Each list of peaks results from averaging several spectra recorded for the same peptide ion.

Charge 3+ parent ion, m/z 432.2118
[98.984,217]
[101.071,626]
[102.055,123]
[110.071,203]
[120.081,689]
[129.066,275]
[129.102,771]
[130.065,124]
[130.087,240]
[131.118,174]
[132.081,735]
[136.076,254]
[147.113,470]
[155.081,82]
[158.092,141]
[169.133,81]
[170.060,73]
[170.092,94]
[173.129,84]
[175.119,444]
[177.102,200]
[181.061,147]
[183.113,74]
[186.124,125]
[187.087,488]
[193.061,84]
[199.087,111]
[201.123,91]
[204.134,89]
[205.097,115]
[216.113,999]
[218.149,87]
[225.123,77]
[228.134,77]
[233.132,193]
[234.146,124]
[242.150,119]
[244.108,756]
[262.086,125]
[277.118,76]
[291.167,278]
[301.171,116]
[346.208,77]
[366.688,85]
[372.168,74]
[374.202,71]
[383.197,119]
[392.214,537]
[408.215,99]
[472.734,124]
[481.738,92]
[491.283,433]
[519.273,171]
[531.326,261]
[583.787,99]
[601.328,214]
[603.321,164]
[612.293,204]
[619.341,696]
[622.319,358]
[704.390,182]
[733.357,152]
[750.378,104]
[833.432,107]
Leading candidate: AGGFEEGKAC(cam)LR, 99%
Mods: carbamidomethylation on C10
Calculated monoisotopic mass: 1293.6136 Da
Share of listed intensity explained: 23%
Cleavages seen: 7 of 11
Organism: Escherichia coli
Order taken from the database: G3-F4, G7-K8, A9-L11
Identified fragments:
101.071,a2
102.055,imm E
120.081,imm F
129.066,b2
158.092,a3
175.119,y1
408.215,y7-H2O(2+)
472.734,y8-H2O(2+)
481.738,y8(2+)
519.273,y4
583.787,y10(2+)
612.293,y11(2+)
704.390,y6
833.432,y7

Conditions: Sample source (organism): Escherichia coli. Fragmented using HCD.